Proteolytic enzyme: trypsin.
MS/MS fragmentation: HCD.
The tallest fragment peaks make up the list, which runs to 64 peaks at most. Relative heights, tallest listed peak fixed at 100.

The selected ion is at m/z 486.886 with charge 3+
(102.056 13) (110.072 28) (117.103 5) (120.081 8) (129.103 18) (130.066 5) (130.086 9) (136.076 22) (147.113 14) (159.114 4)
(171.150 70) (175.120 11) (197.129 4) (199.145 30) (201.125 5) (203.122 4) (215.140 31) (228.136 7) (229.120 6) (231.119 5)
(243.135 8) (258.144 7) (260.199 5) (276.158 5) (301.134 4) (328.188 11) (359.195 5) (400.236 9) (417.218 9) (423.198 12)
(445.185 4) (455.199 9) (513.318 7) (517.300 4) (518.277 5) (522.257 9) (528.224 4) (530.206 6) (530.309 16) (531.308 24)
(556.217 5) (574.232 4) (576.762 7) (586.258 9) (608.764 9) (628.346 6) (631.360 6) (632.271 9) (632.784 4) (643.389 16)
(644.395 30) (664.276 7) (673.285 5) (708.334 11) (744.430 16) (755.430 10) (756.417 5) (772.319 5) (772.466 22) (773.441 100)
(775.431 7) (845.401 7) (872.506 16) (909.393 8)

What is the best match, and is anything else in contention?
LEGSYHWYM(+15.99)EK (firm, 99%)

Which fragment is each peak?
147.11 y1 | 276.16 y2 | 423.20 y3 | 586.26 y4 | 772.32 y5 | 909.39 y6 | 455.20 y6^2 | 608.76 y9^2 | 673.29 y10^2 | 243.14 b2 | 129.10 y1-H2O | 130.09 y1-NH3 | 258.14 y2-H2O | 130.07 y2-NH3^2 | 359.20 y3-CH4SO | 522.26 y4-CH4SO | 708.33 y5-CH4SO | 845.40 y6-CH4SO | 528.22 y7-NH3^2 | 576.76 y9-CH4SO^2 | 664.28 y10-H2O^2 | 215.14 a2 | 445.19 GSYH internal | 102.06 immonium E | 110.07 immonium H | 136.08 immonium Y

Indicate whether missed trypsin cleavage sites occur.
No.

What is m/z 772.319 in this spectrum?
The ion y5 accounts for m/z 772.319: the last 5 residues (WYMEK), charge 1+.

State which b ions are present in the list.
b2.